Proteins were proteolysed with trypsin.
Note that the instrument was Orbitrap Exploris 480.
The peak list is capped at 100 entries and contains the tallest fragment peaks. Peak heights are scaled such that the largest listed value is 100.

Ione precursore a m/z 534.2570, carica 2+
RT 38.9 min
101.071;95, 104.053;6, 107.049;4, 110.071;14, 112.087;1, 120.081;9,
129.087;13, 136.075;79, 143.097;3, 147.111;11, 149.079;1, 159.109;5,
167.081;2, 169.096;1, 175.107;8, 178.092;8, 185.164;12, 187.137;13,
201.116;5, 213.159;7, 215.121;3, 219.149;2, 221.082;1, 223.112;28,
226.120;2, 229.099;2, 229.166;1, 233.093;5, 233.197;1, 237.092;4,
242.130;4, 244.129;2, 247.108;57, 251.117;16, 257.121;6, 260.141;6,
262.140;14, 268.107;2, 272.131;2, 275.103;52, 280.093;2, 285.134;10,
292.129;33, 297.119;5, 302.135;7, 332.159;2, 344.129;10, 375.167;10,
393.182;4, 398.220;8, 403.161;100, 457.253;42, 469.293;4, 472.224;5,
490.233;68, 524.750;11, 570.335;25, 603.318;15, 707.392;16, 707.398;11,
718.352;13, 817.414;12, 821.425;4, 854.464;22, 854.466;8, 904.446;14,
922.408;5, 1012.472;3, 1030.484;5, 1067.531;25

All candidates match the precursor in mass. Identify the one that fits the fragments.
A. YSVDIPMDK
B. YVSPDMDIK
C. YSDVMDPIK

A

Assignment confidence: firm, 99%
Assignments:
  147.11 y(1)
  262.14 y(2)
  393.18 y(3)
  490.23 y(4)
  603.32 y(5)
  718.35 y(6)
  817.41 y(7)
  904.45 y(8)
  244.13 y(2)-H2O
  375.17 y(3)-H2O
  472.22 y(4)-H2O
  233.09 b(2)-H2O
  332.16 b(3)-H2O
  302.14 int SVD
  344.13 int PMD
  104.05 imm M
  136.08 imm Y